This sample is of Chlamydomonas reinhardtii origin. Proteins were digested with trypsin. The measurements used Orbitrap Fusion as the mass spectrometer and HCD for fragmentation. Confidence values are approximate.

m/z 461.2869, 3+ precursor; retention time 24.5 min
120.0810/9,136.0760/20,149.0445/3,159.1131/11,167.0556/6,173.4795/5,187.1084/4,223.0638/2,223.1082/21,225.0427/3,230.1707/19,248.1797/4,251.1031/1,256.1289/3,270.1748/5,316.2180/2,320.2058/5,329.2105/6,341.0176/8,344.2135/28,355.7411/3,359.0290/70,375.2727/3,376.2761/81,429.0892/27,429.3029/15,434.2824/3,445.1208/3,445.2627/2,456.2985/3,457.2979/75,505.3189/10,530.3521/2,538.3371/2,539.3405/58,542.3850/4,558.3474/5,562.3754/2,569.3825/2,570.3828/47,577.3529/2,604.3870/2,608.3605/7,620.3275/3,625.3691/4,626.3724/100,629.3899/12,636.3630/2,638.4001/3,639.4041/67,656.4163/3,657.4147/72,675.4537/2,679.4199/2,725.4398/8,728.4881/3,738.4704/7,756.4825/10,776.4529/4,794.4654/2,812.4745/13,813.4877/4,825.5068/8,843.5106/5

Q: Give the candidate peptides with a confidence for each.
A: (+229.16)-NLLSVSYK(+229.16), 99%

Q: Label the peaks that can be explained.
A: 136.0760 imm(Y); 159.1131 int. SV-CO; 187.1084 int. SV; 223.1082 int. SY-CO; 230.1707 intact tag; 251.1031 int. SY; 270.1748 y2++; 316.2180 a1; 344.2135 b1; 376.2761 y1; 429.3029 a2; 457.2979 b2; 539.3405 y2; 542.3850 a3; 570.3828 b3; 608.3605 y3-H2O; 626.3724 y3; 639.4041 b4-H2O; 657.4147 b4; 725.4398 y4; 728.4881 a5; 738.4704 b5-H2O; 756.4825 b5; 794.4654 y5-H2O; 812.4745 y5; 825.5068 b6-H2O; 843.5106 b6

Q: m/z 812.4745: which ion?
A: The peak at m/z 812.4745 is the ion y5, which here means the last 5 residues (SVSYK), charge 1+.

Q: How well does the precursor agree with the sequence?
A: From the calculated m/z, 461.2867, an error of +0.5 ppm follows.

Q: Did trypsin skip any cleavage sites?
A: No missed sites.

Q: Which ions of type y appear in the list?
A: y1, y2, y3, y4 and y5.